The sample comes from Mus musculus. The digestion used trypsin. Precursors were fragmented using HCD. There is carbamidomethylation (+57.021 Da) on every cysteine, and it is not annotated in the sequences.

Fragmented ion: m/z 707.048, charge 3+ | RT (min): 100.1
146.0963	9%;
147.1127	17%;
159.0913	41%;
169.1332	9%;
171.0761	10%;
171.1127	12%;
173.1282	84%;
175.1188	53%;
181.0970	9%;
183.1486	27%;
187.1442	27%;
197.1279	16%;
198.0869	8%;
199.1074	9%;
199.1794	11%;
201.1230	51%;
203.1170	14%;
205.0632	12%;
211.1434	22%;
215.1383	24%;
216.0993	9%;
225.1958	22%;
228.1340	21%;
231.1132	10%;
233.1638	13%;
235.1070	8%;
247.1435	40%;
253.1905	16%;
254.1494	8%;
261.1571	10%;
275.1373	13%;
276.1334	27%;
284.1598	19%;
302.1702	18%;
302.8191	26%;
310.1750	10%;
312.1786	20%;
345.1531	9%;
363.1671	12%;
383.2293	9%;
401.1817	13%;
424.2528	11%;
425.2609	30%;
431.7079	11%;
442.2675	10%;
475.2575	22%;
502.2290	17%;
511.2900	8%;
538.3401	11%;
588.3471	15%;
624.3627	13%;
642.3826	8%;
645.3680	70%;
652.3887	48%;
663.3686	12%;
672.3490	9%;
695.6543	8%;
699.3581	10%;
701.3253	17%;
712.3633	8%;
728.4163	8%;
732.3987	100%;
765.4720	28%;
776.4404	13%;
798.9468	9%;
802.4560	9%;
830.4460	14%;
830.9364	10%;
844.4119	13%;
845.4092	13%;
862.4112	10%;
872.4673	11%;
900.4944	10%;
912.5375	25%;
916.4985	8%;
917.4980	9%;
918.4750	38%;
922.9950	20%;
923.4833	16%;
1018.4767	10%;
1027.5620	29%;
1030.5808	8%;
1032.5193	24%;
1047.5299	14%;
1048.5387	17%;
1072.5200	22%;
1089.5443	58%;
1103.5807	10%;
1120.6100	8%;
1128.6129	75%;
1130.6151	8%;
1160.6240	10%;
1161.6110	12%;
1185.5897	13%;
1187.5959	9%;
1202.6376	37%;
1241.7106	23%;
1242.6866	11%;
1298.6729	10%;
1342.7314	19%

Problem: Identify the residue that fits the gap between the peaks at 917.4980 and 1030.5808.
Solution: Peak-to-peak difference 113.0828; matches leucine or isoleucine (L/I), residue mass 113.0841.

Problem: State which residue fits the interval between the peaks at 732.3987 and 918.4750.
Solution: The residue matching the gap of 186.0763 is tryptophan (W), residue mass 186.0793.

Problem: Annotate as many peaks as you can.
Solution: y1 +R 175.12, y4 +NSV 475.26, y5 +L 588.35, y6 +G 645.37, y7 +S 732.40, y8 +W 918.48, y9 +N 1032.52, y10 +G 1089.54, y11 +L 1202.64, b2 +TV 201.12, b3 +T 302.17, b7 642.38, b9 +FQ 917.50, b10 +L 1030.58, y10-17 1072.52, y11-17 1185.59, b3-18 284.16, b6-18 511.29, b7-18 624.36, b9-17 900.49, a2 173.13, internal-LGG 228.13, Imm-W 159.09

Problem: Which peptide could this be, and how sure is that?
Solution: TVTLGGIFQLGNWSGLNSVR [almost certain]

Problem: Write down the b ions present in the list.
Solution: b2, b3, b7, b9 and b10.

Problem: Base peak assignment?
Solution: Peak m/z 732.3987 -> y7: the last 7 residues (SGLNSVR), charge 1+.

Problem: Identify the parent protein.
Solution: D-amino-acid oxidase (Dao, P18894), residues 233 to 252.